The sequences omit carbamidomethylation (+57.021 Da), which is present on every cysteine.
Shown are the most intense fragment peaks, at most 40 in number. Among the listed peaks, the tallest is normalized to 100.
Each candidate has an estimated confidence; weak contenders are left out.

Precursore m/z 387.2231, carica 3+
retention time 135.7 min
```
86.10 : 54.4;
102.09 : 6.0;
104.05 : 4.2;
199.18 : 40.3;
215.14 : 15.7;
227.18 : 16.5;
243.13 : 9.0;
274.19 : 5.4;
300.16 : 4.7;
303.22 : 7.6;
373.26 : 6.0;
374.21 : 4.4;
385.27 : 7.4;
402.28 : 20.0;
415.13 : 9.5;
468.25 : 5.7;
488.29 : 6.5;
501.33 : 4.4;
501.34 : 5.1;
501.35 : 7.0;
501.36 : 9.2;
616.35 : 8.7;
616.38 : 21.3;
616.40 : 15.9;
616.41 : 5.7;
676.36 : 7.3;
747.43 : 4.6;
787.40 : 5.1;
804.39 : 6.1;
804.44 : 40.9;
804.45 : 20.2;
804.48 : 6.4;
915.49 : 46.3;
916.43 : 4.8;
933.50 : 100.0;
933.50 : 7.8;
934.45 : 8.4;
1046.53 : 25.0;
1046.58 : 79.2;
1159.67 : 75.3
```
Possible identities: {"ILEGMDVVRK": "firm"}
Mods: none
Calculated monoisotopic mass: 1158.6431 Da
Matched intensity: 76%
Bond coverage: 8 of 9
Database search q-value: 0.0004
Source protein: Peptidyl-prolyl cis-trans isomerase (ppib.S, Q5XGR3)
Protein positions: 172-181
Residues whose order the peaks leave open: R9-K10
Fragment annotation: 86.10 Imm-L/I | 104.05 Imm-M | 199.18 a2 | 215.14 internal-LE-CO | 227.18 b2 | 243.13 internal-LE | 300.16 internal-LEG | 303.22 y2 | 374.21 y6(2+) | 402.28 y3 | 501.35 y4 | 616.38 y5 | 747.43 y6 | 787.40 y7-NH3 | 804.44 y7 | 915.49 y8-H2O | 916.43 y8-NH3 | 933.50 y8 | 1046.58 y9 | 1159.67 precursor

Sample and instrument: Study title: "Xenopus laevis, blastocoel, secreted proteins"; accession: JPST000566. The sample under study is from Xenopus laevis. The digesting enzyme was trypsin.